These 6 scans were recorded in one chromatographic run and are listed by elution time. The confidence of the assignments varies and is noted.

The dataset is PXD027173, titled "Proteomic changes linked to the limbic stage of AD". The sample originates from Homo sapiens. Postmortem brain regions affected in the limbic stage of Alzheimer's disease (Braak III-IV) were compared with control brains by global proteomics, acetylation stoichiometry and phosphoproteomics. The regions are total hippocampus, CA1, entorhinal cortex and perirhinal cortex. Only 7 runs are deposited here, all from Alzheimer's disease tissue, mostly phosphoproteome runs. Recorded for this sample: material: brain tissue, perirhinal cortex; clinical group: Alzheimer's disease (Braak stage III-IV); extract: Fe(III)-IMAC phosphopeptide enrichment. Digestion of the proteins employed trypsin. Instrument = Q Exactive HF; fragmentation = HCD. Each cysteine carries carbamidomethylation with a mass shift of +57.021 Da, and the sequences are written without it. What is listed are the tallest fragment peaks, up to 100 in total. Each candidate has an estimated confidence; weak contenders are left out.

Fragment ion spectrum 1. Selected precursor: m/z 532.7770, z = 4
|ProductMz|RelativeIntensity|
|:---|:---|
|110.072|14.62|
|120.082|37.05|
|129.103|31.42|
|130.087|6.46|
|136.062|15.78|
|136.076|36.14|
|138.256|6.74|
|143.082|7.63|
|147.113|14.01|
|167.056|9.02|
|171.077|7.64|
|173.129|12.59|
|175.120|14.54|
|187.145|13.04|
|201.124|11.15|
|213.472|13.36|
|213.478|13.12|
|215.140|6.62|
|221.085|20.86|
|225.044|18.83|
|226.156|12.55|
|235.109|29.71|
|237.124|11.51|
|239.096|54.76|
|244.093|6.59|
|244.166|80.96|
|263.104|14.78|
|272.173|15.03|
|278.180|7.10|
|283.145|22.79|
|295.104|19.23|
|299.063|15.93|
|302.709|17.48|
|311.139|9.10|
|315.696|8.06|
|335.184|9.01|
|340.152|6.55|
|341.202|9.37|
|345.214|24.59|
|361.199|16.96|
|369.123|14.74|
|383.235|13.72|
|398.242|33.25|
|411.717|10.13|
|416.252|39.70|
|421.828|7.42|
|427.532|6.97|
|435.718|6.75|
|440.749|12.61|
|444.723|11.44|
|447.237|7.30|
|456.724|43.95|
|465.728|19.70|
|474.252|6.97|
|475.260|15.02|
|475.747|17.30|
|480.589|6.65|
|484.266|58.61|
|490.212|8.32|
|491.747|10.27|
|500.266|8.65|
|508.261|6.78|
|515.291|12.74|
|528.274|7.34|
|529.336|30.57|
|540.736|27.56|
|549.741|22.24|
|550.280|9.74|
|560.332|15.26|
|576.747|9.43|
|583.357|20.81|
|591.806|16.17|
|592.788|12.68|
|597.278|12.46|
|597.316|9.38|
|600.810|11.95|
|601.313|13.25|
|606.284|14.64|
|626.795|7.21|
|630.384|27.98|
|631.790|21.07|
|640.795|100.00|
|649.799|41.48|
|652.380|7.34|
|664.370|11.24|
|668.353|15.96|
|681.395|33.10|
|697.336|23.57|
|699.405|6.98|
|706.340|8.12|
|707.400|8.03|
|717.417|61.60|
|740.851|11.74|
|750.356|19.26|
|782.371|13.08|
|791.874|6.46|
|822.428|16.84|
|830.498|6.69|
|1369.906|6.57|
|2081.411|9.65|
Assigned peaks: 640.795: b11-H2O^2+ | 244.166: y2 | 717.417: y7 | 649.799: b11^2+ | 416.252: y4 | 398.242: y4-H2O | 129.103: y1-H2O | 529.336: y5 | 630.384: y6 | 540.736: b9-H2O^2+ | 345.214: y3 | 697.336: b12-H2O^2+ | 549.741: b9^2+ | 606.284: b10^2+ | 110.072: imm(H) | 147.113: y1 | 601.313: b11-H3PO4^2+ isotope | 226.156: y2-H2O | 597.278: b10-H2O^2+ | 600.810: b11-H3PO4^2+ | 740.851: b13-H2O^2+ | 335.184: b3-H3PO4 | 490.212: b8-H2O^2+ | 706.340: b12^2+ | 315.696: y6^2+ | 528.274: precursor-H2O^4+ | 699.405: y7-H2O | 830.498: y8 | 791.874: b14-NH3^2+ | 130.087: y1-NH3
Peptide call: KHS(+79.97)PQHTTTLSLSTLATPK
P(correct): 90%
Runners-up: KHSPQHT(+79.97)TTLSLSTLATPK (prob. 5%)
Localization is not certain.
Chemical formula: C89H151N26O32P
Intensity explained: 40%
Protein: Ephrin-B2 (EFNB2, P52799)
Residues whose order the peaks leave open: K1-T9

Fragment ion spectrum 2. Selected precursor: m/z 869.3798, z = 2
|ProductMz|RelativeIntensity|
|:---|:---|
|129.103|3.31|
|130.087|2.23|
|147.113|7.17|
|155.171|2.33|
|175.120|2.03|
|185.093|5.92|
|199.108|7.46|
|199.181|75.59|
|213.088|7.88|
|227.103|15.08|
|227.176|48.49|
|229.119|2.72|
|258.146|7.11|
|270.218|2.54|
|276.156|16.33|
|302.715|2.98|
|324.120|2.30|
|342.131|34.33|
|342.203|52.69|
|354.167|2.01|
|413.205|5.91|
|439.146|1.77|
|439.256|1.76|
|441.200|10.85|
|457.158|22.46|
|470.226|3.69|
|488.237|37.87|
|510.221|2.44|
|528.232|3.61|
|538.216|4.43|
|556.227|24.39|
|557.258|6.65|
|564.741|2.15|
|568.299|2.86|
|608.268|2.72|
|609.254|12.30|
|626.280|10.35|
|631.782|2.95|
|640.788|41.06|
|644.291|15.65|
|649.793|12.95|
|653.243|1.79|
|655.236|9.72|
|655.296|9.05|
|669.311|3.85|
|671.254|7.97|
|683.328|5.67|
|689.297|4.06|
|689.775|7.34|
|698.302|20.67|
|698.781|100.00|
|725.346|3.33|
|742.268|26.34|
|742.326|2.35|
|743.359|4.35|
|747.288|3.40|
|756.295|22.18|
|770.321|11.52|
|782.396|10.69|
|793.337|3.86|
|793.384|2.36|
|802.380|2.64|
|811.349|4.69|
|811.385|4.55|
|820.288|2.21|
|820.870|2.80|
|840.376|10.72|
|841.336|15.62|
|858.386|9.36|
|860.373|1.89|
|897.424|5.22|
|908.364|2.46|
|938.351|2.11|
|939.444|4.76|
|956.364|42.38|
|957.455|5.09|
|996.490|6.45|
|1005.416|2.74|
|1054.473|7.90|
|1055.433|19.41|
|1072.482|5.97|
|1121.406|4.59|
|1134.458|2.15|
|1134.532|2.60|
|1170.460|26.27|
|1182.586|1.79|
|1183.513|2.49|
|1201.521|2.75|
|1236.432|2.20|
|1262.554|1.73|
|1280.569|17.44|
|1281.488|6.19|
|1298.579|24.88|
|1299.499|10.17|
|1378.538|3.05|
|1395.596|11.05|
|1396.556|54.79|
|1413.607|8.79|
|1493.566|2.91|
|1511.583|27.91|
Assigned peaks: 698.781: y12^2+ | 199.181: a2 | 1396.556: y12 | 342.203: b3 | 227.176: b2 | 956.364: y8 | 488.237: y4 | 342.131: internal DPE | 1511.583: y13 | 742.268: y6 | 1170.460: y10 | 1298.579: y12-H3PO4 | 556.227: internal PEDVD | 457.158: internal DPED | 756.295: y13^2+ | 1055.433: y9 | 276.156: y2 | 644.291: y6-H3PO4 | 841.336: y7 | 227.103: internal PE | 649.793: y12-H3PO4^2+ | 441.200: internal PEDV | 782.396: b7 | 1299.499: y11 | 655.236: y5 | 858.386: y8-H3PO4 | 655.296: internal PEDVDV | 1413.607: y13-H3PO4 | 213.088: internal DP | 199.108: internal PE-CO | 689.775: y12-H2O^2+ | 147.113: y1 | 258.146: y2-H2O | 557.258: y5-H3PO4 | 996.490: b9 | 1281.488: y11-H2O | 1072.482: y10-H3PO4 | 185.093: internal DP-CO | 683.328: b6 | 897.424: b8 | 957.455: y9-H3PO4 | 743.359: y7-H3PO4 | 470.226: y4-H2O | 747.288: y13-H2O^2+ | 129.103: y1-H2O | 1378.538: y12-H2O | 1493.566: y13-H2O | 568.299: b5 | 1201.521: y11-H3PO4 | 229.119: internal LD | 324.120: internal DPE-H2O | 130.087: y1-NH3 | 938.351: y8-H2O | 860.373: precursor-H2O^2+ | 439.256: b4
Peptide call: LLDPEDVDVSS(+79.97)PDEK
P(correct): 99%
Chemical formula: C70H113N16O33P
Intensity explained: 78%
Protein: Dystonin (DST, Q03001)
Residues whose order the peaks leave open: P12-D13

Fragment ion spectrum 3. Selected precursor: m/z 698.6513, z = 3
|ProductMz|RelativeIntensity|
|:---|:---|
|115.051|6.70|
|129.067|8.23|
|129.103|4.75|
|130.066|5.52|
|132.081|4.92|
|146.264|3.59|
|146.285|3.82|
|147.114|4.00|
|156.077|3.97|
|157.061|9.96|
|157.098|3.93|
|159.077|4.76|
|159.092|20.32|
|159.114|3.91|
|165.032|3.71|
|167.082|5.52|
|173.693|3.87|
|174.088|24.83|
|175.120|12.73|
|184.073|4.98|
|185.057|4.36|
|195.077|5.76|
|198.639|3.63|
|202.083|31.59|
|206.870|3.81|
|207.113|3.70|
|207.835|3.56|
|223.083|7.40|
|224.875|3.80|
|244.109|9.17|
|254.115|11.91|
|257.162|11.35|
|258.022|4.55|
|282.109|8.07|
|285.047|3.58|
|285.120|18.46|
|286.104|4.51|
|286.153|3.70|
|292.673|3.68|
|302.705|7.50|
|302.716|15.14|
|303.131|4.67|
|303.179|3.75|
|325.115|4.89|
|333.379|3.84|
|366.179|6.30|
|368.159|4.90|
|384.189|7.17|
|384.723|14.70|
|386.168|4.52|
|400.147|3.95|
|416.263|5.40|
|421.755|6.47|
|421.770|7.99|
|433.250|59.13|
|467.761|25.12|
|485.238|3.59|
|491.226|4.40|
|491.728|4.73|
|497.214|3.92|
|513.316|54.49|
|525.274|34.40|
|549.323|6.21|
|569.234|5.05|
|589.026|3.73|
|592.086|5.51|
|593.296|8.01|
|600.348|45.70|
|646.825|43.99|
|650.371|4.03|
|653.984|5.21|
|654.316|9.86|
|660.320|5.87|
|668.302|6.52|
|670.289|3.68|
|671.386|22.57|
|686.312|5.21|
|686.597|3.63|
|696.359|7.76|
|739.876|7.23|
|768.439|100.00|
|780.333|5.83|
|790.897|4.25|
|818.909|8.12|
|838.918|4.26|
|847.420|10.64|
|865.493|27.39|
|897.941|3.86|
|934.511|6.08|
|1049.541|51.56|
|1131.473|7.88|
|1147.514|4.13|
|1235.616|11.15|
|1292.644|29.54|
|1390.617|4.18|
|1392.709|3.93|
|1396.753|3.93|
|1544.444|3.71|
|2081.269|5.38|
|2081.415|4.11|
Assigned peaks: 768.439: y7 | 433.250: y8^2+ | 513.316: y4 | 1049.541: y10-H3PO4 | 600.348: y5 | 646.825: y12-H3PO4^2+ | 525.274: y10-H3PO4^2+ | 202.083: b2 | 1292.644: y12-H3PO4 | 865.493: y8 | 467.761: y9-H3PO4^2+ | 174.088: a2 | 671.386: y6 | 159.092: imm(W) | 285.120: b3-H2O | 384.723: y7^2+ | 175.120: y1 | 257.162: y4^2+ | 1235.616: y11-H3PO4 | 847.420: y17-H3PO4^2+ | 244.109: internal GW | 818.909: y16-H3PO4^2+ | 1131.473: b12-H3PO4 | 696.359: y13-H3PO4^2+ | 739.876: y14-H3PO4^2+ | 115.051: internal GG | 934.511: y9-H3PO4 | 416.263: y3 | 686.312: b8-H2O | 184.073: b2-H2O | 159.077: internal TG | 129.103: internal VG-CO | 303.131: b3 | 286.104: b3-NH3 | 185.057: b2-NH3 | 1390.617: y12 | 1147.514: y10 | 400.147: b5-NH3 | 157.098: internal VG | 897.941: y18-H3PO4^2+ | 303.179: y2 | 286.153: y2-NH3
Peptide call: NSTGGTSVGWDS(+79.97)PPASPLQR
P(correct): 99%
Chemical formula: C85H133N26O34P
Intensity explained: 71%
Protein: Alpha-1-syntrophin (SNTA1, Q13424)
Residues whose order the peaks leave open: N1-S2, G4-V8, G9-W10, D11-S12

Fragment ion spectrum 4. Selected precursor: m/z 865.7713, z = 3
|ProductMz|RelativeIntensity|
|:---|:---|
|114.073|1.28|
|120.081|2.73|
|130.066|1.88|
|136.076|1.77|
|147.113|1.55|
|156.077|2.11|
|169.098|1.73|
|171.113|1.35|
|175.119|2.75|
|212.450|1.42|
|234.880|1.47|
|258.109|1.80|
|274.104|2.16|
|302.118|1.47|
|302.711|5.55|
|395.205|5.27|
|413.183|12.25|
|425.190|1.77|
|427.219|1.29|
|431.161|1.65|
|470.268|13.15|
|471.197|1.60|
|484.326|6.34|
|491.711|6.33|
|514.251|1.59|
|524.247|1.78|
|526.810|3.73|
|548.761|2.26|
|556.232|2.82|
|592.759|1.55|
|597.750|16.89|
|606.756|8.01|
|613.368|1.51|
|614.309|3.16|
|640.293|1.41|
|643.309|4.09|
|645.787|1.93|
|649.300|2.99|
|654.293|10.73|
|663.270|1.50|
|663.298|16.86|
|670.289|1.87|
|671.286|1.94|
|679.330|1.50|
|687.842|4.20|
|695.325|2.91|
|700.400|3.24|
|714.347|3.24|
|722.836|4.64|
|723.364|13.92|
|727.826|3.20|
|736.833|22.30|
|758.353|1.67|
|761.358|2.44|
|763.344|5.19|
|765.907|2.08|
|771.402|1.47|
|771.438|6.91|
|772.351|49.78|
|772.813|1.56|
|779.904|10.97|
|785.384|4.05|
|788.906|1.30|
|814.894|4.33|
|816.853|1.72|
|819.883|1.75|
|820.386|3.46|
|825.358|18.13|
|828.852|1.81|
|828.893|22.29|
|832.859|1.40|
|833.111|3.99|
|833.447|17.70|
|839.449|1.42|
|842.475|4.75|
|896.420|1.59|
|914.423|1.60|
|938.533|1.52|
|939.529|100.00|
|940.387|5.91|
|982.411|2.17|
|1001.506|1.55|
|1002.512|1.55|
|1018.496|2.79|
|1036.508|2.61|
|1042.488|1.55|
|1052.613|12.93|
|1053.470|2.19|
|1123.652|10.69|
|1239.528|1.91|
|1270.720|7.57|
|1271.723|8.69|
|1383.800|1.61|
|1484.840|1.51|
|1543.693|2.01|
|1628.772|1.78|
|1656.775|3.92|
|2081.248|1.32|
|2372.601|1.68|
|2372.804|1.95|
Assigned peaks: 939.529: y9 | 772.351: b14^2+ | 736.833: b13^2+ | 828.893: b15^2+ | 597.750: b11-H2O^2+ | 663.298: b12^2+ | 723.364: b14-H3PO4^2+ | 470.268: y9^2+ | 1052.613: y10 | 779.904: b15-H3PO4^2+ | 654.293: b12-H2O^2+ | 1123.652: y11 | 1271.723: y12 isotope | 606.756: b11^2+ | 1270.720: y12 | 771.438: y7 | 484.326: y4 | 491.711: b9^2+ | 763.344: b14-H2O^2+ | 842.475: y8 | 687.842: b13-H3PO4^2+ | 833.111: precursor-H3PO4^3+ | 1656.775: b15 | 526.810: y10^2+ | 820.386: b15-NH3^2+ | 700.400: y6 | 727.826: b13-H2O^2+ | 614.309: b12-H3PO4^2+ | 556.232: b10^2+ | 175.119: y1 | 120.081: imm(F) | 982.411: b9 | 1543.693: b14 | 425.190: b8-H2O^2+ | 819.883: b15-H2O^2+ | 169.098: internal PA | 1383.800: y13 | 613.368: y5 | 1484.840: y14 | 663.270: b6-H2O
Peptide call: RRGS(+79.97)SGSVDETLFALPAASEPVIR
P(correct): 45%
Runners-up: RRGSS(+79.97)GSVDETLFALPAASEPVIR (prob. 30%); RRGSSGS(+79.97)VDETLFALPAASEPVIR (prob. 20%)
Localization is not certain.
Protein: Reticulon-4 (RTN4, Q9NQC3)

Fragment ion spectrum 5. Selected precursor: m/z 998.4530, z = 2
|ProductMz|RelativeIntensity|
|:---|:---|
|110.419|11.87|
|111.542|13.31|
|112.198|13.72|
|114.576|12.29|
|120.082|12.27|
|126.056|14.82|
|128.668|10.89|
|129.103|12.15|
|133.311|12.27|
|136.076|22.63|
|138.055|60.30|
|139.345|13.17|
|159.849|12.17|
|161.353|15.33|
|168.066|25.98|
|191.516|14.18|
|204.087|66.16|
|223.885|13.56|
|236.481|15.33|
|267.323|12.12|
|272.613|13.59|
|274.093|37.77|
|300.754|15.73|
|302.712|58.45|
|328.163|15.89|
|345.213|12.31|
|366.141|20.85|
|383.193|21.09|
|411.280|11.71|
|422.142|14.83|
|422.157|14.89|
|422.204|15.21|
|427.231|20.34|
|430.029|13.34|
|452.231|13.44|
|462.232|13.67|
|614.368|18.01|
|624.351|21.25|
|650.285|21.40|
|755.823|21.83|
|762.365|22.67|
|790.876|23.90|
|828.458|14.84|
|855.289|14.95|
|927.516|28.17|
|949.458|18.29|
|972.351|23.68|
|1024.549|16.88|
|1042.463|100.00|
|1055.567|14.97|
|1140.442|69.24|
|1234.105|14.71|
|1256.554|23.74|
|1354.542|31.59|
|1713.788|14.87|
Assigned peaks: 1042.463: y10-H3PO4 | 1140.442: y10 | 1354.542: y12 | 790.876: y16-H3PO4^2+ | 1256.554: y12-H3PO4 | 972.351: y8 | 762.365: y15-H3PO4^2+ | 624.351: b7-H2O | 383.193: internal PGID | 949.458: precursor-H3PO4^2+ | 1024.549: b11 | 462.232: y4 | 120.082: imm(F)
Peptide call: GFIGPGIDVPAPDMS(+79.97)TGER
P(correct): 90%
Chemical formula: C83H131N22O31PS
Intensity explained: 33%
Protein: Glutamate dehydrogenase 1, mitochondrial (GLUD1, P00367)
Residues whose order the peaks leave open: G1-I7, D8-V9, P10-A11, P12-S15, T16-R19

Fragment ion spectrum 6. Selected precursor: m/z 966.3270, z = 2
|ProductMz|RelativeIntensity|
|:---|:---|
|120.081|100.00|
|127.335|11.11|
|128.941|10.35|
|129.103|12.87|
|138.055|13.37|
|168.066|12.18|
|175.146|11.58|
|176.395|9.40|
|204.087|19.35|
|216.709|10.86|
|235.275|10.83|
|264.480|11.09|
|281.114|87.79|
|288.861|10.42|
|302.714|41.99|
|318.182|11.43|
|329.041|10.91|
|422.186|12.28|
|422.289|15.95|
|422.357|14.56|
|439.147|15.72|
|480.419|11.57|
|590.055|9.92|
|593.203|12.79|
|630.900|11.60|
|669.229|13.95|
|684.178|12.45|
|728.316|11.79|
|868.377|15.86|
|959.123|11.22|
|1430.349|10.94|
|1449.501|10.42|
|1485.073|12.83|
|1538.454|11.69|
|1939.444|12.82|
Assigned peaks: 120.081: imm(F) | 281.114: y2 | 684.178: b5 | 1538.454: b13 | 318.182: internal FGL
Peptide call: EES(+79.97)EESDEDM(+15.99)GFGLFD
P(correct): 55%
Runners-up: EESEES(+79.97)DEDM(+15.99)GFGLFD (prob. 5%)
Localization is not certain.